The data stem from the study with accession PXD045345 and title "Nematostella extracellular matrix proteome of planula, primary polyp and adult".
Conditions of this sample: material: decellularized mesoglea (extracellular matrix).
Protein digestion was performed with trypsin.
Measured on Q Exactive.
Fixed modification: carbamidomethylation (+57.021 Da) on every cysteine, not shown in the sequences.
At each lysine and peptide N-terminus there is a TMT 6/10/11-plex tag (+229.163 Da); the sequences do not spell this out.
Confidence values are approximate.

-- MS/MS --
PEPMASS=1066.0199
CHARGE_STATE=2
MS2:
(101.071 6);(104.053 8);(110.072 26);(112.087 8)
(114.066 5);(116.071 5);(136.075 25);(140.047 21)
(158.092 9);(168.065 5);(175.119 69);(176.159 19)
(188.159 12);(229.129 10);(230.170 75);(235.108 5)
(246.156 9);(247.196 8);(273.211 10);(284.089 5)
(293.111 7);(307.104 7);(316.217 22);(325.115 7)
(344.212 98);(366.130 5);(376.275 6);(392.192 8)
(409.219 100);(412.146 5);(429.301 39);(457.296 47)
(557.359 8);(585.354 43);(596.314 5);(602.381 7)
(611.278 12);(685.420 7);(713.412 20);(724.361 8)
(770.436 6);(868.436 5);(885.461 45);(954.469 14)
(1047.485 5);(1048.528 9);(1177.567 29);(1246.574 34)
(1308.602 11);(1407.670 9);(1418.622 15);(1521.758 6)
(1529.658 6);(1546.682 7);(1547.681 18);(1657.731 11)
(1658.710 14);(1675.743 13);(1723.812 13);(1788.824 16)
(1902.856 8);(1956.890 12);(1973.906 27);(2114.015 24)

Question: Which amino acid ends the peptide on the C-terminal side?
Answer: R, that is, arginine.

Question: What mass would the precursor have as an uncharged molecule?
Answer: 2130.025 Da, i.e. (m/z − 1.00728) × 2.

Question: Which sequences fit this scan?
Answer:
#1 NIQQGDYEMVISDYAR | secure

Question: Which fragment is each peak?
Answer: 175.119 = y1 | 246.156 = y2 | 409.219 = y3 | 611.278 = y5 | 724.361 = y6 | 954.469 = y8 | 1246.574 = y10 | 1418.622 = y12 | 1546.682 = y13 | 344.212 = b1 | 457.296 = b2 | 585.354 = b3 | 713.412 = b4 | 770.436 = b5 | 885.461 = b6 | 1048.528 = b7 | 1177.567 = b8 | 1308.602 = b9 | 1407.670 = b10 | 158.092 = y1-NH3 | 229.129 = y2-NH3 | 392.192 = y3-NH3 | 1529.658 = y13-NH3 | 868.436 = b6-NH3 | 316.217 = a1 | 429.301 = a2 | 557.359 = a3 | 685.420 = a4 | 235.108 = int YA | 293.111 = int YE | 366.130 = int SDY | 101.071 = Imm-Q | 104.053 = Imm-M | 112.087 = Imm-R-NH3 | 136.075 = Imm-Y | 230.170 = cleaved tag

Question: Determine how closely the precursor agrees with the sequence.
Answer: Calculated m/z: 1066.0200; error: -0.1 ppm.

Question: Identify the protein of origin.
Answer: Exocyst complex component 2 (NEMVEDRAFT_v1g247537, A7SUT6), residues 96 to 111.